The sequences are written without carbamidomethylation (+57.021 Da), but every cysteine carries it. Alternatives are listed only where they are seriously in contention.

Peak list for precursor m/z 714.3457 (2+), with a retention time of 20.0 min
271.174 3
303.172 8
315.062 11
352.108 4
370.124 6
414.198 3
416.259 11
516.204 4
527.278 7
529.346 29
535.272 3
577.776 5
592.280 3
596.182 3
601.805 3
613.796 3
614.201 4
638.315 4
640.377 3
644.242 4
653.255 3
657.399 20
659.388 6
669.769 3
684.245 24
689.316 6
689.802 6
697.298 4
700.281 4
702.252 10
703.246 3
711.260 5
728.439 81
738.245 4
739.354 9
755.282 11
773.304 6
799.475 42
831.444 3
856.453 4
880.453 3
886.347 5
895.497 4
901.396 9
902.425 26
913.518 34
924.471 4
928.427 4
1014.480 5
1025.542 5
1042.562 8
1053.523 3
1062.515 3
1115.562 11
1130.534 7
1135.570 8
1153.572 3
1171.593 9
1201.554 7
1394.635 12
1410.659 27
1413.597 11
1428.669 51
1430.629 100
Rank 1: AGVADIYTASSGSTK
Chance of being right: 30%
Competing matches: other, probability 70%
Measured neutral mass: 1426.677 Da
Annotated peaks:
| m/z | ion |
|---|---|
| 414.198 | b5 |
| 527.278 | b6 |
| 592.280 | y12-NH3²⁺ |

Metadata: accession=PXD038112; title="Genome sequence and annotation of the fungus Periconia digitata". The material is from Periconia digitata. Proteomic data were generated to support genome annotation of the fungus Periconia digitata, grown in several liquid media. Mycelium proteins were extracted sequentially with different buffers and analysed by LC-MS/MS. The sample: strain: Y3 (CNCM I-4278); material: mycelium. Enzymatic digestion was performed using trypsin. Spectra were acquired on timsTOF Pro.